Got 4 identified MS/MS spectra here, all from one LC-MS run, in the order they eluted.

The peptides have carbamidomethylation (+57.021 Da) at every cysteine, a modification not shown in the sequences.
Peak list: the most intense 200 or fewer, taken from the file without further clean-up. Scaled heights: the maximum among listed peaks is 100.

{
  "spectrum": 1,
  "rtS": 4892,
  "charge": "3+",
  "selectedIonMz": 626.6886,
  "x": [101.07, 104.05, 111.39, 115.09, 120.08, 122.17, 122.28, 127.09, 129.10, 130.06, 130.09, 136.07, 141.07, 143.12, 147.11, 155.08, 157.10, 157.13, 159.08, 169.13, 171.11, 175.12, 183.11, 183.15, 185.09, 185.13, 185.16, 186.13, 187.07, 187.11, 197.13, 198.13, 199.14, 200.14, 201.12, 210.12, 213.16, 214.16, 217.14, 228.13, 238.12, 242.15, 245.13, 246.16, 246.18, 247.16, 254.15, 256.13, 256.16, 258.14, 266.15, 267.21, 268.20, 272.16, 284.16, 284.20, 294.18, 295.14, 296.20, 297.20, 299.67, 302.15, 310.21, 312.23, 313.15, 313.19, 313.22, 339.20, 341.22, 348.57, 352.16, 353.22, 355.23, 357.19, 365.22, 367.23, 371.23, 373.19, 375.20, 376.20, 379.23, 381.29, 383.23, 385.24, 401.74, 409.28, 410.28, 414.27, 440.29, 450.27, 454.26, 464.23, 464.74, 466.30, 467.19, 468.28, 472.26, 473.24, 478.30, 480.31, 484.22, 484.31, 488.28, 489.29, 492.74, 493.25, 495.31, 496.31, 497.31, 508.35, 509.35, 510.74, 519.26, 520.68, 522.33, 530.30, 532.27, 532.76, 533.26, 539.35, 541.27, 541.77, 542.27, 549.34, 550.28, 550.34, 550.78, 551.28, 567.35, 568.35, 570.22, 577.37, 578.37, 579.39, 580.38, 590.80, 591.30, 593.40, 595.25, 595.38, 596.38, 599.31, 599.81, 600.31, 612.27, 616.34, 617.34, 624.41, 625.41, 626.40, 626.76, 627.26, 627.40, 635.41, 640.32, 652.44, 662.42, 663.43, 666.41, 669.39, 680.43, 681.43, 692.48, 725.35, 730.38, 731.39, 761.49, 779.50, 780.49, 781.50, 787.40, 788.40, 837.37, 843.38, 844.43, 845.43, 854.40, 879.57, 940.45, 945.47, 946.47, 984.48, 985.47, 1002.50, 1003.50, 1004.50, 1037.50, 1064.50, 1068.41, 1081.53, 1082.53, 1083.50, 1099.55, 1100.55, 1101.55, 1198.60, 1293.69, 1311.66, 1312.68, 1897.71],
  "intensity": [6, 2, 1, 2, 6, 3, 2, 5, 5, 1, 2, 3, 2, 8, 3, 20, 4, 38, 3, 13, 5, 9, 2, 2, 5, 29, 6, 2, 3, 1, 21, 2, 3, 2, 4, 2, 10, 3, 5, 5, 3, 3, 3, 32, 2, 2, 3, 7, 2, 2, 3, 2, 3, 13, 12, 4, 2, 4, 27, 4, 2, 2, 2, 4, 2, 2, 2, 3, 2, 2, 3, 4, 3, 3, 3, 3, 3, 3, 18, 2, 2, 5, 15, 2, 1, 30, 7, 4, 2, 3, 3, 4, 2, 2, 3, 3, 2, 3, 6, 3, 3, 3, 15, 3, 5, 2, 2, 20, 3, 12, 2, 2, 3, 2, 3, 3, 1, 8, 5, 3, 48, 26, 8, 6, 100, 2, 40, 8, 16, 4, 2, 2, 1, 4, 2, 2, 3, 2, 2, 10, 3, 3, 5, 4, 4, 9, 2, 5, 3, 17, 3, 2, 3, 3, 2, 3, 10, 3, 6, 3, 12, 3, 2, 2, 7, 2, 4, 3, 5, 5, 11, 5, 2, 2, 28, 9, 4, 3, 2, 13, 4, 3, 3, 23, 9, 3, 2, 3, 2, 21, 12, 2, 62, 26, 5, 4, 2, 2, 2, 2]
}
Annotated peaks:
mz,ion
175.12,y1
246.16,y2
375.20,y3
488.28,y4
616.34,y5
730.38,y6
787.40,y7
844.43,y8
945.47,y9
473.24,y9²⁺
1002.50,y10
1099.55,y11
550.28,y11²⁺
599.81,y12²⁺
185.13,b2
272.16,b3
468.28,b5
567.35,b6
680.43,b7
779.50,b8
357.19,y3-H2O
599.31,y5-NH3
299.67,y5-H2O²⁺
464.23,y9-H2O²⁺
984.48,y10-H2O
492.74,y10-H2O²⁺
1081.53,y11-H2O
541.27,y11-H2O²⁺
591.30,y12-NH3²⁺
1293.69,y13-H2O
254.15,b3-H2O
450.27,b5-H2O
549.34,b6-H2O
662.42,b7-H2O
761.49,b8-H2O
157.13,a2
440.29,a5
539.35,a6
652.44,a7
127.09,PG-CO internal
141.07,GT-H2O internal
155.08,PG internal
157.10,SP-CO internal
159.08,GT internal
169.13,PV-CO internal
183.11,LS-H2O internal
185.09,SP internal
185.16,VL-CO internal
197.13,PV internal
199.14,VV internal
201.12,LS internal
213.16,VL internal
214.16,QL-CO internal
238.12,PGT-H2O internal
242.15,QL internal
256.13,PGT internal
266.15,SPV-H2O internal
284.16,SPV internal
296.20,PVV internal
310.21,LVP internal
312.23,VVL internal
313.15,PGTG internal
367.23,LVPG internal
383.23,SPVV internal
409.28,PVVL internal
484.22,PGTGGN internal
508.35,PVVLV internal
101.07,imm(Q)
186.13,b2 M+1
198.13,PV internal M+1
247.16,y2 M+1
297.20,PVV internal M+1
376.20,y3 M+1
410.28,PVVL internal M+1
464.74,y9-H2O²⁺ M+1
489.29,y4 M+1
493.25,y10-H2O²⁺ M+1
509.35,PVVLV internal M+1
541.77,y11-H2O²⁺ M+1
542.27,y11-H2O²⁺ M+2
550.34,b6-H2O M+1
550.78,y11²⁺ M+1
551.28,y11²⁺ M+2
568.35,b6 M+1
600.31,y12²⁺ M+1
617.34,y5 M+1
663.43,b7-H2O M+1
681.43,b7 M+1
788.40,y7 M+1
845.43,y8 M+1
946.47,y9 M+1
985.47,y10-H2O M+1
1003.50,y10 M+1
1004.50,y10 M+2
1082.53,y11-H2O M+1
1100.55,y11 M+1
1101.55,y11 M+2
Best hit: ALSPVVLVPGTGGNQLEAR
Reliability: 98%
Close rivals: nothing close

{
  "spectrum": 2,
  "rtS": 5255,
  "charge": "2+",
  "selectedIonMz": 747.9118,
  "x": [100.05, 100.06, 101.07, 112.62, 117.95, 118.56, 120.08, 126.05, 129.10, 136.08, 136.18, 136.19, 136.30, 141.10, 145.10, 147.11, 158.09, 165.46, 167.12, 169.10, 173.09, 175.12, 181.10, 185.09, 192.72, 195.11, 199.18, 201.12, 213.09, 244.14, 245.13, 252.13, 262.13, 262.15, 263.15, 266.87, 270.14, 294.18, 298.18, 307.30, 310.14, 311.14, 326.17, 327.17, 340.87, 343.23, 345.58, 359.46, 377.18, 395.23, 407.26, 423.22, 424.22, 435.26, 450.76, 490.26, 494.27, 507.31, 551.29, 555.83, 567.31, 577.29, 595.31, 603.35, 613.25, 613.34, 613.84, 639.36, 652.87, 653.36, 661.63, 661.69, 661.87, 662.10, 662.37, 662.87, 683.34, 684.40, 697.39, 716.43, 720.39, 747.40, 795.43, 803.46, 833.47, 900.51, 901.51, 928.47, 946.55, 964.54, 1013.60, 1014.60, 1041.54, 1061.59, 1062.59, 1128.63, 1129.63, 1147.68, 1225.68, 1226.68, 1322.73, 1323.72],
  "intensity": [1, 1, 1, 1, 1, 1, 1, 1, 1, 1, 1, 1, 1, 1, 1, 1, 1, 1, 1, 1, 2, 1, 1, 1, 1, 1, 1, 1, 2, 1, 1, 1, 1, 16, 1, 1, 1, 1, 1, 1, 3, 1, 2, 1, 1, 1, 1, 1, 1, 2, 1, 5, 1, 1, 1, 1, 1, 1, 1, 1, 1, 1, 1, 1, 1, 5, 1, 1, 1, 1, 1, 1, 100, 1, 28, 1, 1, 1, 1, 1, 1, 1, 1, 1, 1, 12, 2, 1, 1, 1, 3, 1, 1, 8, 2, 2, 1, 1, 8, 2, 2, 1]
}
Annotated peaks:
mz,ion
175.12,y1
262.15,y2
377.18,y3
490.26,y4
603.35,y5
716.43,y6
803.46,y7
900.51,y8
450.76,y8²⁺
1013.60,y9
507.31,y9²⁺
1128.63,y10
1225.68,y11
613.34,y11²⁺
1322.73,y12
661.87,y12²⁺
697.39,y13²⁺
173.09,b2
270.14,b3
595.31,b6
158.09,y1-NH3
244.14,y2-H2O
245.13,y2-NH3
652.87,y12-H2O²⁺
653.36,y12-NH3²⁺
252.13,b3-H2O
577.29,b6-H2O
145.10,a2
567.31,a6
141.10,AP-CO internal
167.12,PP-CO internal
169.10,AP internal
185.09,PS internal
195.11,PP internal
201.12,SL internal
213.09,PD internal
298.18,LPS internal
310.14,PPD internal
326.17,PDL internal
423.22,PPDL internal
263.15,y2 M+1
311.14,PPD internal M+1
424.22,PPDL internal M+1
613.84,y11²⁺ M+1
662.37,y12²⁺ M+1
662.87,y12²⁺ M+2
901.51,y8 M+1
1014.60,y9 M+1
1129.63,y10 M+1
1226.68,y11 M+1
Best hit: TAPPDLPSLLLDSR
Reliability: 90%
Close rivals: nothing close

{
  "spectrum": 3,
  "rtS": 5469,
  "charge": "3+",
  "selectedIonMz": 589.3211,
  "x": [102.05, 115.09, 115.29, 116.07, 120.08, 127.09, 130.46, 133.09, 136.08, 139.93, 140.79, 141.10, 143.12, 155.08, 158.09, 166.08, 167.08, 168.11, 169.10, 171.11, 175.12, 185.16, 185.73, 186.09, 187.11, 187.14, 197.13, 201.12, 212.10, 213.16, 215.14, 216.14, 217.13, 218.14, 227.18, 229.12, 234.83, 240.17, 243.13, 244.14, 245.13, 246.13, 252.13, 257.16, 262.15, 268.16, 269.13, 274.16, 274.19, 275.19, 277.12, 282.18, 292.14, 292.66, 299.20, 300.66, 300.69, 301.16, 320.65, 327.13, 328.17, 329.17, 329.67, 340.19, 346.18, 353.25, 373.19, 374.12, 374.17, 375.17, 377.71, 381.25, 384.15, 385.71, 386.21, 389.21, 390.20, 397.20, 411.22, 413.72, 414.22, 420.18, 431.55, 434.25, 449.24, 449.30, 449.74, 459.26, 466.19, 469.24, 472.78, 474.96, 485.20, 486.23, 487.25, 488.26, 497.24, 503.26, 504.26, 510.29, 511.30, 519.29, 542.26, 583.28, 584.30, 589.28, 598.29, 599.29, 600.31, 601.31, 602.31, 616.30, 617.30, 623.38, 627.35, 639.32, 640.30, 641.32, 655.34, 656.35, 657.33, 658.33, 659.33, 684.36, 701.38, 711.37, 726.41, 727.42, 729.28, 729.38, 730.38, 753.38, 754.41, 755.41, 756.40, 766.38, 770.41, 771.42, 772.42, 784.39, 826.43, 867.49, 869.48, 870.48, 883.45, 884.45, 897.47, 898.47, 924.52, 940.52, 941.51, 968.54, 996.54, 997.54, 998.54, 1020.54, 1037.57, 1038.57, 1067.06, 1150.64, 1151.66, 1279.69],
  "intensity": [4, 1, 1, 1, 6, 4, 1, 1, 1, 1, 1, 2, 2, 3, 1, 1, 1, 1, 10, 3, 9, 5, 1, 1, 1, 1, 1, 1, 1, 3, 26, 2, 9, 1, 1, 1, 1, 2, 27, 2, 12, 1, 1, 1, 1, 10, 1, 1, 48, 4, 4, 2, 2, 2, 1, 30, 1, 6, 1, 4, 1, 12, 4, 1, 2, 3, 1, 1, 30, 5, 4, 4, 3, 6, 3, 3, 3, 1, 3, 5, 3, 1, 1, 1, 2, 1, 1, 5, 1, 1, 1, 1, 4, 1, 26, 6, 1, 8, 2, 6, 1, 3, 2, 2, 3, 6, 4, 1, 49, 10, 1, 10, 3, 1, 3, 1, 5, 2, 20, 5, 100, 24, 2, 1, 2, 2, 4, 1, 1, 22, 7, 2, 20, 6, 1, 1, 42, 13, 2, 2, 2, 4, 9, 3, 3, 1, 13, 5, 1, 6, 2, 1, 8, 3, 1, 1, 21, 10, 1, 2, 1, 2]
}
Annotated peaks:
mz,ion
175.12,y1
274.19,y2
389.21,y3
503.26,y4
252.13,y4²⁺
600.31,y5
300.66,y5²⁺
657.33,y6
329.17,y6²⁺
770.41,y7
385.71,y7²⁺
869.48,y8
940.52,y9
1037.57,y10
519.29,y10²⁺
1279.69,y12
243.13,b2
340.19,b3
487.25,b4
616.30,b5
729.38,b6
826.43,b7
897.47,b8
996.54,b9
158.09,y1-NH3
257.16,y2-NH3
486.23,y4-NH3
583.28,y5-NH3
292.14,y5-NH3²⁺
639.32,y6-H2O
640.30,y6-NH3
320.65,y6-NH3²⁺
753.38,y7-NH3
1020.54,y10-NH3
469.24,b4-H2O
598.29,b5-H2O
711.37,b6-H2O
215.14,a2
459.26,a4
701.38,a6
968.54,a9
127.09,GP-CO internal
141.10,PA-CO internal
143.12,AV-CO internal
155.08,GP internal
169.10,PA internal
171.11,AV internal
185.16,VL-CO internal
212.10,PN internal
213.16,VL internal
217.13,PF-CO internal
245.13,PF internal
268.16,PAV internal
277.12,FE internal
282.18,LPA internal
327.13,PND internal
374.17,EPF internal
381.25,LPAV internal
384.15,GPND internal
390.20,FEL internal
411.22,ELPA internal
655.34,PFELPA internal
102.05,imm(E)
120.08,imm(F)
216.14,a2 M+1
218.14,PF-CO internal M+1
244.14,b2 M+1
246.13,PF internal M+1
275.19,y2 M+1
301.16,y5²⁺ M+1
329.67,y6²⁺ M+1
375.17,EPF internal M+1
386.21,y7²⁺ M+1
488.26,b4 M+1
504.26,y4 M+1
599.29,b5-H2O M+1
601.31,y5 M+1
602.31,y5 M+2
617.30,b5 M+1
656.35,PFELPA internal M+1
658.33,y6 M+1
659.33,y6 M+2
730.38,b6 M+1
771.42,y7 M+1
772.42,y7 M+2
870.48,y8 M+1
898.47,b8 M+1
997.54,b9 M+1
998.54,b9 M+2
1038.57,y10 M+1
Best hit: IEPFELPAVLGPNDVR
Reliability: 99%
Close rivals: nothing close

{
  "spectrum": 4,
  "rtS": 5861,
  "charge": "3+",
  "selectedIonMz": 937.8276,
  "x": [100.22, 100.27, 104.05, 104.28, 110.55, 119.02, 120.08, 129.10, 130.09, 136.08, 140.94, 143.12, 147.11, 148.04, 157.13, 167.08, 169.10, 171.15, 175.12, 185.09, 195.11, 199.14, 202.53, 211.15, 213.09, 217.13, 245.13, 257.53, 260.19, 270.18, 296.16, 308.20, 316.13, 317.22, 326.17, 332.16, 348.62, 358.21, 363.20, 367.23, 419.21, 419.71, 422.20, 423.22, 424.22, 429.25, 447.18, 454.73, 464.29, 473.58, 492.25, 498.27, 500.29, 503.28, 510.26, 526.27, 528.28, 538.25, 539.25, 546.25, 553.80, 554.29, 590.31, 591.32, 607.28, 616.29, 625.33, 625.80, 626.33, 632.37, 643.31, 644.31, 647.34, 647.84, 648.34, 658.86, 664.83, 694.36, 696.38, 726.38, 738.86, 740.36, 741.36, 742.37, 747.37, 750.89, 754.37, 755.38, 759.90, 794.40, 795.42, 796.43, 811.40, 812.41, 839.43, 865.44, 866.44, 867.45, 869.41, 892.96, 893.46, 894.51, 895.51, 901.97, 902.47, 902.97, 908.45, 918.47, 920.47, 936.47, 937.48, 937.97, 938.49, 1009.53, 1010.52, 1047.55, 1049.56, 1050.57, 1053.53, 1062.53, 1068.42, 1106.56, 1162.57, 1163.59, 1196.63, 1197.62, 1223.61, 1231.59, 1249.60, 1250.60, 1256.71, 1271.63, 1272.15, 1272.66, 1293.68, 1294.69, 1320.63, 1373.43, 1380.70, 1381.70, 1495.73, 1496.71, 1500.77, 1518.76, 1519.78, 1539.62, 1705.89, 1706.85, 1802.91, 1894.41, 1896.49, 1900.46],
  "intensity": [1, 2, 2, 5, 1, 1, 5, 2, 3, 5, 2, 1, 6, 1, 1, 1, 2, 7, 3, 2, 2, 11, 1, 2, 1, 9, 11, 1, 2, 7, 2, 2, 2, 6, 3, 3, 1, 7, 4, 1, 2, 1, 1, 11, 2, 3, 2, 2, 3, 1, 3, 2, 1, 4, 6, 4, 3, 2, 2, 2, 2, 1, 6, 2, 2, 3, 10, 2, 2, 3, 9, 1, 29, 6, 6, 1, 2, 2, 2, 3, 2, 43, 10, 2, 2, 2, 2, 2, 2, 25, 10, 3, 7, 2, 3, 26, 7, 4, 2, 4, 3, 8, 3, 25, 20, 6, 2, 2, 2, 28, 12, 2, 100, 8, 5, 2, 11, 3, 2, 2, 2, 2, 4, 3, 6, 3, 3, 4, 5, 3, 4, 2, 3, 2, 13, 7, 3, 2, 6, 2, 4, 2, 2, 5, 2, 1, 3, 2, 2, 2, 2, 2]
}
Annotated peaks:
mz,ion
147.11,y1
260.19,y2
317.22,y3
503.28,y5
590.31,y6
647.34,y7
794.40,y8
865.44,y9
1049.56,y11
1196.63,y12
1293.68,y13
1380.70,y14
1495.73,y15
1705.89,y17
1802.91,y18
901.97,y18²⁺
1271.63,y25²⁺
199.14,b2
270.18,b3
367.23,b4
464.29,b5
632.37,b7
894.51,b9
1009.53,b10
129.10,y1-H2O
130.09,y1-NH3
918.47,y10-H2O
892.96,y18-H2O²⁺
1500.77,b15-H2O
171.15,a2
167.08,SP-H2O internal
169.10,AP internal
185.09,SP internal
195.11,PP internal
213.09,DP internal
217.13,PF-CO internal
245.13,PF internal
308.20,PPL internal
326.17,PLD internal
332.16,PAY internal
358.21,PFL internal
363.20,APPP internal
423.22,DPPL internal
429.25,PFLA internal
447.18,DSPF internal
510.26,PPLDS internal
526.27,PPPAY internal
528.28,PPAYV internal
546.25,PAYVD internal
625.33,PPPAYV internal
643.31,PPAYVD internal
120.08,imm(F)
136.08,imm(Y)
424.22,DPPL internal M+1
591.32,y6 M+1
626.33,PPPAYV internal M+1
644.31,PPAYVD internal M+1
648.34,y7 M+1
866.44,y9 M+1
893.46,y18-H2O²⁺ M+1
895.51,b9 M+1
902.47,y18²⁺ M+1
902.97,y18²⁺ M+2
1050.57,y11 M+1
1197.62,y12 M+1
1294.69,y13 M+1
1381.70,y14 M+1
Best hit: VVAPPPAYVDPPLDSPFLAAFGSGEGLK
Reliability: 99%
Close rivals: nothing close

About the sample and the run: The sample under study is from Marchantia polymorpha. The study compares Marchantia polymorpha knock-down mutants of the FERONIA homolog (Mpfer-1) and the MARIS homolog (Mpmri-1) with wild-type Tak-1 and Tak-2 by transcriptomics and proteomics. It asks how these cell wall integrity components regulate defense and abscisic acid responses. Recorded for this sample: run type: fraction series; material: thallus with rhizoids; pooled conditions: Tak-1, Tak-2, Mpfer-1, Mpmri-1; extract: strong cation exchange fractionation; fraction: SCX fraction 5. Digest: trypsin. How were the spectra acquired? On Q Exactive Plus, using HCD.